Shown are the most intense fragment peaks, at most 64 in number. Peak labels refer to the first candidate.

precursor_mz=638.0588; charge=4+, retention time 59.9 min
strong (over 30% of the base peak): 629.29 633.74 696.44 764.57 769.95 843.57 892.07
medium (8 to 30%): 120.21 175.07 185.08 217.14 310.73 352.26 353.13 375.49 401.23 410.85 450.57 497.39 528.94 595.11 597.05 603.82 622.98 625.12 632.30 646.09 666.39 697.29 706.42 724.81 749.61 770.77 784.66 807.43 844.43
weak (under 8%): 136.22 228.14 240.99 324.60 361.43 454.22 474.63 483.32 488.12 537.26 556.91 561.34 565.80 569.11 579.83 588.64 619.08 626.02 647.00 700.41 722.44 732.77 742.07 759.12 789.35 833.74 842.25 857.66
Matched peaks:
120.21	Imm-F
136.22	Imm-Y
175.07	y1
240.99	b2-H2O
579.83	b10²⁺
595.11	y13³⁺
632.30	y4
633.74	prec-H2O⁴⁺
646.09	y9²⁺
666.39	b6
696.44	y10²⁺
764.57	y18³⁺
769.95	y11²⁺
843.57	y12²⁺
892.07	y13²⁺
Candidate peptides:
  EEGGRHTPFFTNYRPQFYFR (prob. 99%)
Chemical formula: C119H161N33O31; Calculated mass: 2548.2036 Da; Precursor error: +1.0 ppm; Share of listed intensity explained: 44%; Bonds covered: 9 of 19; Neutral mass: 2548.206 Da; Stretches of unproven order: G3-H6, N12-Q16, F17-F19

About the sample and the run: Material from Methylorubrum extorquens PA1 was analysed. Sample details: strain: PA1; material: bacterial cells. Enzyme used for proteolysis: trypsin. Mass spectrometer Orbitrap Fusion, fragmentation HCD. The fragment scans are low resolution (about ±0.5 m/z).